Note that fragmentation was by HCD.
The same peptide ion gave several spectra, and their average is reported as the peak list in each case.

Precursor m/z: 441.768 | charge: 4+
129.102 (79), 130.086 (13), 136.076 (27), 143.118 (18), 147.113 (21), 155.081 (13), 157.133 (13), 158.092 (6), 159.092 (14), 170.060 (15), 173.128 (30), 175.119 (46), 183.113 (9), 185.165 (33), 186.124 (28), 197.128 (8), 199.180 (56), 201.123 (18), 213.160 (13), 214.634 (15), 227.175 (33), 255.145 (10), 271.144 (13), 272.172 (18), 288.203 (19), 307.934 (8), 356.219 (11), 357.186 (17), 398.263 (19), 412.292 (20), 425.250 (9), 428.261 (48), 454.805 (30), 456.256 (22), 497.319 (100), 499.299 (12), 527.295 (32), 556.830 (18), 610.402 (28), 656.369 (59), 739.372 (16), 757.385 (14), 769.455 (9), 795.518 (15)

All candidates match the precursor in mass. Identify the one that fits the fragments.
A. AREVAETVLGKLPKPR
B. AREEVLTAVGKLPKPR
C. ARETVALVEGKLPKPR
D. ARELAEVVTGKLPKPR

A fits best. Count the b and y ions that match: 11 for A, 8 for B, 7 for C and 7 for D.

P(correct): 99%
Peak labels:
175.119 → y1
272.172 → y2
497.319 → y4
610.402 → y5
795.518 → y7
398.263 → y7(2+)
454.805 → y8(2+)
357.186 → b3
456.256 → b4
527.295 → b5
757.385 → b7
158.092 → y1-NH3
255.145 → y2-NH3
739.372 → b7-H2O
428.261 → a4
499.299 → a5
412.292 → internal LGKL